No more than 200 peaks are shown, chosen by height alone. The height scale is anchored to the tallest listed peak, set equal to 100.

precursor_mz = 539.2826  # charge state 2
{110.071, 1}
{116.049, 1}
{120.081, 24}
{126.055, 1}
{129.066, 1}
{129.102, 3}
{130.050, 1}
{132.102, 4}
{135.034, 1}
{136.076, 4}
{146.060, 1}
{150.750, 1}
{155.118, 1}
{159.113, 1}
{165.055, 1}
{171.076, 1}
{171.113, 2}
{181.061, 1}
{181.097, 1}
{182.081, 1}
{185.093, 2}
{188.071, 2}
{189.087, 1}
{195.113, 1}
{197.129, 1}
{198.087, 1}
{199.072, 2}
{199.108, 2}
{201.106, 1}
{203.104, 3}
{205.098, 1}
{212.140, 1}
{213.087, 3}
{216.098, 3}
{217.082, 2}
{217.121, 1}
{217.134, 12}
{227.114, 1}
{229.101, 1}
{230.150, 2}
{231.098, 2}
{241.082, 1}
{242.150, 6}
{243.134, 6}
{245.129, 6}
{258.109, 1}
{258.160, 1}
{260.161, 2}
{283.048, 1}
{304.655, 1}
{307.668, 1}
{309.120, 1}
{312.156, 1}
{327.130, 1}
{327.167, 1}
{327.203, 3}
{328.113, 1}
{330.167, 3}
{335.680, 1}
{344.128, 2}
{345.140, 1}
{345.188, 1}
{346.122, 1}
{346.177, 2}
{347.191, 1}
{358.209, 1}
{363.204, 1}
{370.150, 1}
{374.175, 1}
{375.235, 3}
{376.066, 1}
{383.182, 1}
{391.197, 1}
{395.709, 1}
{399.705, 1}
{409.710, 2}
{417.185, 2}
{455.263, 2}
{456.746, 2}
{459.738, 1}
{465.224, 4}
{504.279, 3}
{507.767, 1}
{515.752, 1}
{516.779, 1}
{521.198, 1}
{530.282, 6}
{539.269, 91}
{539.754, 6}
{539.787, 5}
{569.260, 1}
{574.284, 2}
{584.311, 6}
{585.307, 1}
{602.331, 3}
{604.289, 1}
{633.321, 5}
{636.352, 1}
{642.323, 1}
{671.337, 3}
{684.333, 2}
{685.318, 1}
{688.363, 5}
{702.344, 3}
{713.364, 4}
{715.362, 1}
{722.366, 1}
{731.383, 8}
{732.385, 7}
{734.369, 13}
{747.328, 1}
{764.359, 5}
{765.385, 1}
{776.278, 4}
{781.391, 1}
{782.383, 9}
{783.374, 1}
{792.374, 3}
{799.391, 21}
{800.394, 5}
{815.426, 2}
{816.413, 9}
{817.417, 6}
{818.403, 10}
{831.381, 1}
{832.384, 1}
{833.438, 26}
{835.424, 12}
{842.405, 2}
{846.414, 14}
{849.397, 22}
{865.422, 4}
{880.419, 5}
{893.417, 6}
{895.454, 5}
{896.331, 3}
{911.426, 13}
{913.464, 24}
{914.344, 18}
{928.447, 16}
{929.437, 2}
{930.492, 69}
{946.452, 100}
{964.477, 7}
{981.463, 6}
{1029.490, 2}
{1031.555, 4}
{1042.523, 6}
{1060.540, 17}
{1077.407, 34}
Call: FPTKQESQL
Chance of being right: 99%
Modified residues: none
Error: +0.4 ppm
Share of listed intensity explained: 33%
Order taken from the database: none
Peak labels: 120.08 immonium F, 132.10 y1, 171.11 int(PT-CO), 181.10 int(PT-H2O), 189.09 int(ES-CO), 198.09 int(SQ-H2O), 199.07 int(ES-H2O), 199.11 int(PT), 212.14 int(TK-H2O), 216.10 int(SQ), 217.08 int(ES), 217.13 a2, 230.15 int(TK), 242.15 y2-H2O, 243.13 y2-NH3, 245.13 b2, 258.11 int(QE), 260.16 y2, 327.13 int(QES-H2O), 327.20 int(PTK), 330.17 y3-NH3, 345.14 int(QES), 346.18 b3, 347.19 y3, 358.21 int(TKQ), 409.71 b7 2+, 455.26 int(PTKQ), 456.75 y8-H2O 2+, 465.22 b8-NH3 2+, 530.28 parent-H2O 2+, 585.31 b5-NH3, 602.33 b5, 604.29 y5, 671.34 int(PTKQES), 713.36 b6-H2O, 715.36 y6-NH3, 815.43 y7-H2O, 816.41 y7-NH3, 817.42 y7-NH3 iso1, 818.40 b7, 833.44 y7, 913.46 y8-NH3, 928.45 b8-H2O, 929.44 b8-NH3, 930.49 y8
Another precursor seems to contribute: MPDTEESRL/2 at m/z 539.25, with 229.10 b2, 344.13 b3, 375.24 y3, 504.28 y4, 633.32 y5, 734.37 y6, 849.40 y7, 946.45 y8

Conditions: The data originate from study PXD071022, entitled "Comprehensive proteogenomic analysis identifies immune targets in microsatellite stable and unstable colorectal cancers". Origin (species): Homo sapiens. Sample details: material: primary tumor tissue (rectum); clinical group: rectum adenocarcinoma; extract: HLA class I peptides (W6/32 immunoprecipitation). No protease was used to prepare these peptides. Which instrument? Orbitrap Ascend.